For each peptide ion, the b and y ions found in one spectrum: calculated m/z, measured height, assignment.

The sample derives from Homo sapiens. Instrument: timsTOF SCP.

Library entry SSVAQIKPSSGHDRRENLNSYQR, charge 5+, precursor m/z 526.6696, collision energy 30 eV
274.140 95 b3
303.178 38 y2
345.177 30 b4
466.241 38 y3
553.273 58 y4
590.297 27 y9^2+
590.309 75 b12^2+
667.316 86 y5
668.347 100 y10^2+
780.400 71 y6
894.443 81 y7
925.467 12 b17^2+
958.460 48 y16^2+

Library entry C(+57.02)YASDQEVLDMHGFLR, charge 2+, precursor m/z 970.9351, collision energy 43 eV
288.203 25 y2
324.101 39 b2
395.138 100 b3
482.170 60 b4
492.293 49 y4
597.197 77 b5
629.352 71 y5
725.256 64 b6
760.392 74 y6
875.419 84 y7
953.367 91 b8
1087.572 45 y9

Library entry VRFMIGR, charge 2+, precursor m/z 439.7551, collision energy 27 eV
256.177 51 b2
345.224 14 y3
476.265 49 y4
534.286 100 b4
623.333 29 y5
647.370 26 b5
704.391 34 b6

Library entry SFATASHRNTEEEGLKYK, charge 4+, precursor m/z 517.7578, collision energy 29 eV
235.108 37 b2
276.181 27 y4^2+
304.692 35 y5^2+
306.145 60 b3
310.176 63 y2
369.213 22 y6^2+
407.193 21 b4
429.714 14 b8^2+
433.735 24 y7^2+
438.271 80 y3
478.230 15 b5
537.260 16 b10^2+
548.780 24 y9^2+
551.355 33 y4
565.262 20 b6
601.781 28 b11^2+
608.377 72 y5
666.302 23 b12^2+
683.852 14 y11^2+
730.824 6 b13^2+
737.419 30 y6
752.381 76 y12^2+
759.334 8 b14^2+
795.897 82 y13^2+
831.416 100 y14^2+
858.422 23 b8
866.462 66 y7
881.940 59 y15^2+
917.458 12 y16^2+
995.504 19 y8
1096.552 7 y9
1210.595 3 y10

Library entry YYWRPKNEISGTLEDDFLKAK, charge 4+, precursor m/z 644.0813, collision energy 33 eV
218.150 7 y2
327.134 46 b2
346.245 80 y3
361.216 67 y6^2+
418.729 38 y7^2+
459.329 100 y4
483.251 37 y8^2+
539.793 48 y9^2+
569.277 46 b8^2+
606.397 36 y5
618.827 65 y11^2+
625.819 68 b9^2+
662.343 34 y12^2+
669.314 37 b4
669.336 46 b10^2+
721.424 34 y6
748.370 47 b12^2+
766.367 24 b5
783.406 16 y14^2+
836.451 56 y7
894.462 24 b6
965.494 32 y8
1008.505 7 b7
1078.578 7 y9
1137.548 24 b8

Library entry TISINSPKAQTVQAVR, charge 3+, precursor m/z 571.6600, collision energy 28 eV
302.171 25 b3
345.224 17 y3
473.283 10 y4
500.799 31 y9^2+
549.325 49 y10^2+
571.314 21 b11^2+
572.352 28 y5
592.841 16 y11^2+
616.330 8 b6
649.862 22 y12^2+
673.399 14 y6
706.404 22 y13^2+
749.920 100 y14^2+
801.458 10 y7
806.462 9 y15^2+
872.495 15 y8
1097.643 11 y10
1184.675 21 y11
1411.802 15 y13

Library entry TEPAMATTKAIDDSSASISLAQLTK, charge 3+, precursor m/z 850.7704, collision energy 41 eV
231.098 76 b2
248.160 76 y2
328.150 47 b3
399.187 63 b4
437.274 72 y8^2+
489.303 36 y4
501.750 100 b10^2+
530.228 64 b5
560.340 34 y5
601.265 33 b6
673.319 67 b13^2+
673.424 19 y6
702.313 56 b7
760.351 56 b15^2+
760.456 75 y7
810.428 46 y16^2+
839.385 55 b17^2+
873.540 17 y8
924.999 57 y18^2+
931.455 27 b9
960.572 47 y9
975.523 47 y19^2+
1011.042 52 y20^2+
1031.609 25 y10
1160.607 23 y23^2+
1202.599 60 b24^2+
1205.674 100 y12
1320.701 38 y13